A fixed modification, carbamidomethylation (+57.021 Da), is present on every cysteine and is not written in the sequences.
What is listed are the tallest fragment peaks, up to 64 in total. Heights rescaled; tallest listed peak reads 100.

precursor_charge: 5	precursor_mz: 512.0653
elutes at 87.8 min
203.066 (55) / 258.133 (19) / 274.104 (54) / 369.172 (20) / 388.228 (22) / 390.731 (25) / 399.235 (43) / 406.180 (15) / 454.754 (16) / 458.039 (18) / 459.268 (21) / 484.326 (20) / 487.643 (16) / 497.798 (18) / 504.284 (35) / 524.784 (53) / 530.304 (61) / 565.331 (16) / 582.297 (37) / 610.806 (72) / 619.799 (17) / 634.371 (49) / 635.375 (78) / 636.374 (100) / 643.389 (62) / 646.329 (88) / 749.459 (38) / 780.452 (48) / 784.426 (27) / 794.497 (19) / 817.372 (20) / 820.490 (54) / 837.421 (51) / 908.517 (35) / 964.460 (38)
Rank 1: ESLGVHPDFLAVAGDS(-h2o)AGAHLAAAAAR
Conf.: 35%
Observed mass: 2555.290 Da
Peak identities:
y4: 388.228
y5: 459.268
y6: 530.304
y7: 643.389
y8: 780.452
y8 2+: 390.731
y10: 908.517
y10 2+: 454.754
y12 2+: 524.784
y13 2+: 582.297
y14 2+: 610.806
y15 2+: 646.329
b4-H2O: 369.172
b8-H2O: 817.372
b9-H2O: 964.460

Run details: Sample species: Cupriavidus metallidurans CH34. The sample: medium: Tris-buffered mineral salt medium with sodium gluconate. Enzyme: trypsin. Mass spectrometer: Orbitrap Exploris 480. Fragmentation method: HCD.